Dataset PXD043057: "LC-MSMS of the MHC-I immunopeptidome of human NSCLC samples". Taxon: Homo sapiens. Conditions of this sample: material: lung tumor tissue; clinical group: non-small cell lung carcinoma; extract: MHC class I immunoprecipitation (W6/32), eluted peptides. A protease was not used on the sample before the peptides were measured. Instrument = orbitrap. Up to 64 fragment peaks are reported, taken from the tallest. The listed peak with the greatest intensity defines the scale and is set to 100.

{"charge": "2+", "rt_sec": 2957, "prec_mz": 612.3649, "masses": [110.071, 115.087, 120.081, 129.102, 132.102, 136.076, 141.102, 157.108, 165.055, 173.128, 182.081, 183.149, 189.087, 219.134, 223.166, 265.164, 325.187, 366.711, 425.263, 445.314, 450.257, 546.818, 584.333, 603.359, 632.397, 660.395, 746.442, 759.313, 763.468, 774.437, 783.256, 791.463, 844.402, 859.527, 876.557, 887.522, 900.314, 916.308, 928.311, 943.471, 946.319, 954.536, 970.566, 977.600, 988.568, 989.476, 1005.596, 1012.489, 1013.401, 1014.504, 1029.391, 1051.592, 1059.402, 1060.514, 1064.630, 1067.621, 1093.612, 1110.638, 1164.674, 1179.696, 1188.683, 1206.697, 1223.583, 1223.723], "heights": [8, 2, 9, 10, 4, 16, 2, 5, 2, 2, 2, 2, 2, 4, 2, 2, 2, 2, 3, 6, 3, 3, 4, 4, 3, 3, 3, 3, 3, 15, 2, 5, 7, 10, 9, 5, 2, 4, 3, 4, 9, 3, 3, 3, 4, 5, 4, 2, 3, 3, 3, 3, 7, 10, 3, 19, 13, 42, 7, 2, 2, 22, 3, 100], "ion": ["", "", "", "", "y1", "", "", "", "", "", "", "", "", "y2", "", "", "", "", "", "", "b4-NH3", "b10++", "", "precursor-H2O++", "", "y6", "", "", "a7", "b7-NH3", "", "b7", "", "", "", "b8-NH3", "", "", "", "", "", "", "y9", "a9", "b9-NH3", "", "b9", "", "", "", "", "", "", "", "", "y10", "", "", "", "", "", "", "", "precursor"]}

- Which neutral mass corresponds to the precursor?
  Neutral mass = 2 × (m/z − 1.00728) = 1222.715 Da.

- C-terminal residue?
  Leucine or isoleucine [L/I].

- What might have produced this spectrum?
  RPGRPLNITSL
Reliability: confident